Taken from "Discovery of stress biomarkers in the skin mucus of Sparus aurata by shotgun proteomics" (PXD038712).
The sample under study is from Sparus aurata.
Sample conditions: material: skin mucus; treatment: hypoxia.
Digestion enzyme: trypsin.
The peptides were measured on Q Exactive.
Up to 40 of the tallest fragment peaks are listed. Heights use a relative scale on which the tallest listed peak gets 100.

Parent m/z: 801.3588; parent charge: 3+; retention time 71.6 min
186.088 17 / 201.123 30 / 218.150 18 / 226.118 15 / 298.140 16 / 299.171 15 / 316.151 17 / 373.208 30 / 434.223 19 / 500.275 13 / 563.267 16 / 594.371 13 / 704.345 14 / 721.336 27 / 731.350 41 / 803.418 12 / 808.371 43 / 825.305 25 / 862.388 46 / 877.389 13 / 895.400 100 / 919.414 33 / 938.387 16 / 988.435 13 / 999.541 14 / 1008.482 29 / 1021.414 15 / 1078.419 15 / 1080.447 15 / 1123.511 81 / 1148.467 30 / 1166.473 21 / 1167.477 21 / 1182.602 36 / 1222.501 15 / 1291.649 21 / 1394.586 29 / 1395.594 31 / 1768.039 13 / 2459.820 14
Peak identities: 218.15 y(2), 434.22 y(4), 563.27 y(5), 721.34 y(7), 808.37 y(8), 895.40 y(9), 1008.48 y(10), 1123.51 y(11), 731.35 b(7), 862.39 b(8), 919.41 b(9), 1166.47 b(11), 1394.59 b(13), 201.12 y(2)-NH3, 877.39 y(9)-H2O, 1148.47 b(11)-H2O, 298.14 int. SID-H2O, 316.15 int. SID, 1167.48 b(11) isotope, 1395.59 b(13) isotope
Peptide candidates: {"ALDRGSMMGC(cam)SIDISSSAESEAK": "99%"}
Elemental formula: C94H160N28O39S3
Monoisotopic mass: 2401.0560 Da
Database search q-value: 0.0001
Stretches of unproven order: A1-M7, C10-S11, S17-A18, S20-E21, A22-K23